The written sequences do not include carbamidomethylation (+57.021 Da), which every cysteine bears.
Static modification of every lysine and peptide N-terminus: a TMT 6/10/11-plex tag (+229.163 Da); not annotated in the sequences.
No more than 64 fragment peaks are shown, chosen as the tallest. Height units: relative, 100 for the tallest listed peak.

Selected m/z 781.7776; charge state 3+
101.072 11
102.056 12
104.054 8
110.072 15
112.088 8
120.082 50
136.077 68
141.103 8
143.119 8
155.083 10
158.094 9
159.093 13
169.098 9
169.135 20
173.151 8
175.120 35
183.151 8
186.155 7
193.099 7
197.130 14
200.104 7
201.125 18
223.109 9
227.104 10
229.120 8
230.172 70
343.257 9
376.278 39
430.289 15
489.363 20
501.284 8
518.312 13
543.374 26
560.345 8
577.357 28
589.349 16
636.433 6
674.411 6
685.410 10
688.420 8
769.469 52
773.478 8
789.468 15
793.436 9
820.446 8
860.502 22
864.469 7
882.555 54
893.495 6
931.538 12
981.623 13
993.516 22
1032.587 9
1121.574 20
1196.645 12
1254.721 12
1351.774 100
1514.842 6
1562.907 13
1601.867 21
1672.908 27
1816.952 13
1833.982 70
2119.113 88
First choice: LSLPELVDGSATAATVAPVFR
Certainty: confident, 99%
Theoretical neutral mass: 2342.3049 Da; Precursor error: +2.6 ppm; Matched intensity: 36%; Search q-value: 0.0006; Organism: Cupriavidus necator; Neutral mass: 2342.311 Da
Fragment matches:
101.072 11 none
102.056 12 imm(E)
104.054 8 none
110.072 15 none
112.088 8 imm(R-NH3)
120.082 50 imm(F)
136.077 68 none
141.103 8 none
143.119 8 none
155.083 10 none
158.094 9 y1-NH3
159.093 13 none
169.098 9 none
169.135 20 none
173.151 8 none
175.120 35 y1
183.151 8 none
186.155 7 none
193.099 7 none
197.130 14 none
200.104 7 none
201.125 18 none
223.109 9 none
227.104 10 none
229.120 8 none
230.172 70 cleaved tag
343.257 9 b1
376.278 39 none
430.289 15 b2
489.363 20 none
501.284 8 y4-NH3
518.312 13 y4
543.374 26 b3
560.345 8 none
577.357 28 none
589.349 16 y5
636.433 6 none
674.411 6 none
685.410 10 none
688.420 8 y6
769.469 52 b5
773.478 8 none
789.468 15 y7
793.436 9 none
820.446 8 none
860.502 22 y8
864.469 7 none
882.555 54 b6
893.495 6 none
931.538 12 y9
981.623 13 b7
993.516 22 none
1032.587 9 y10
1121.574 20 none
1196.645 12 none
1254.721 12 none
1351.774 100 none
1514.842 6 none
1562.907 13 none
1601.867 21 none
1672.908 27 none
1816.952 13 none
1833.982 70 none
2119.113 88 none

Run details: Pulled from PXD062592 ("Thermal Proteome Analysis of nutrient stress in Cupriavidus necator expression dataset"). organism=Cupriavidus necator H16. Conditions of this sample: strain: H16; material: cells. Proteolysis was carried out with trypsin. What were the spectra measured on? Q Exactive. The software merged each recognised isotope cluster into one peak at charge 1.